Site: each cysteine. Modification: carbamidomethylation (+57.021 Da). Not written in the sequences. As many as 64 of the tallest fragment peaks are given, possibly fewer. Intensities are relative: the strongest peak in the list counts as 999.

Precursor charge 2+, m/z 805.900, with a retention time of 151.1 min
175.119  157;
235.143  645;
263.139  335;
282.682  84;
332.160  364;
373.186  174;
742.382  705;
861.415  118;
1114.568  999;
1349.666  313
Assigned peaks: 175.119 [y1 +R] | 742.382 [y6] | 1114.568 [y9 +PFQ] | 263.139 [b2 +YV] | 332.160 [b3-H2O] | 235.143 [a2] | 373.186 [PFQ internal]
Leading candidate: YVSFPFQPQNLDR
Reliability: 0.90
Backbone bonds with an ion: 4 of 12
Source protein: Acyl-homoserine lactone acylase QuiP (quiP, Q9I4U2)
Organism: Pseudomonas aeruginosa
Neutral mass: 1609.785 Da
Order not fixed by the main ion series: Y1-V2, S3-F4, P5-Q7, P8-D12

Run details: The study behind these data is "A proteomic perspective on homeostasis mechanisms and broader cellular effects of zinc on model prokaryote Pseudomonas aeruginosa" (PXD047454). The biological material was derived from Pseudomonas aeruginosa PAO1. Recorded for this sample: material: cells; medium: M9 minimal medium; time: 16 h (mid-log phase). Digest: trypsin. Analysis was carried out on Q Exactive.